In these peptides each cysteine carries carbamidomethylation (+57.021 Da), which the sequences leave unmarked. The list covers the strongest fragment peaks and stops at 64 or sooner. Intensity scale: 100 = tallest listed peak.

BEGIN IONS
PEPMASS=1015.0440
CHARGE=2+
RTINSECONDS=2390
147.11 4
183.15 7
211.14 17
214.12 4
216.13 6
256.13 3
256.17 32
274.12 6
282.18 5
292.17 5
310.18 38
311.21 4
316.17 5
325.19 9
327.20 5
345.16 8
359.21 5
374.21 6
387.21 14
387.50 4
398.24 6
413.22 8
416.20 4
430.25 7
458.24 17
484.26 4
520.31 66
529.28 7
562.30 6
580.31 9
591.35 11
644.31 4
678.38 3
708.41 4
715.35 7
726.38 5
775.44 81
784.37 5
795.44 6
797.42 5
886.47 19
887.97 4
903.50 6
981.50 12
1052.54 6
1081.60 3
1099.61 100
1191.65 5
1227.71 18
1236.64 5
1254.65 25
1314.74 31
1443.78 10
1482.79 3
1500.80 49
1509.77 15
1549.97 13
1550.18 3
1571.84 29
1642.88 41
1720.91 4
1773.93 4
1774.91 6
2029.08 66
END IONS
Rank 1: AALMAAGESKPVQPSAPIYK (0.99)
Mods: none
Cleavages seen: 15 of 19
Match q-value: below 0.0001
Observed mass: 2028.073 Da
Peak annotations: y_1 = 147.11 | int PI-CO = 183.15 | int PI = 211.14 | int SK = 216.13 | int PSA = 256.13 | b_3 = 256.17 | int MAA = 274.12 | int API = 282.18 | y_2-H2O = 292.17 | y_2 = 310.18 | int ALM = 316.17 | int PVQ = 325.19 | a_4 = 359.21 | int PIY = 374.21 | b_4 = 387.21 | a_5 = 430.25 | b_5 = 458.24 | y_4 = 520.31 | b_6 = 529.28 | int PVQPSA = 580.31 | y_5 = 591.35 | y_6 = 678.38 | b_8 = 715.35 | y_7 = 775.44 | b_9-H2O = 784.37 | y_8-NH3 = 886.47 | y_8 = 903.50 | y_10-H2O = 1081.60 | y_10 = 1099.61 | y_11 = 1227.71 | b_13-H2O = 1236.64 | b_13 = 1254.65 | y_12 = 1314.74 | y_13 = 1443.78 | y_14-H2O = 1482.79 | y_14 = 1500.80 | b_16 = 1509.77 | y_15 = 1571.84 | y_16 = 1642.88 | y_17 = 1773.93 | precursor = 2029.08

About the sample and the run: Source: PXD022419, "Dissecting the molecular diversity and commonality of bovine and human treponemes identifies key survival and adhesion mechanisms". Sample details: organism: Treponema phagedenis; material: cell pellet. Proteins were cut into peptides with trypsin. The instrument was Q Exactive.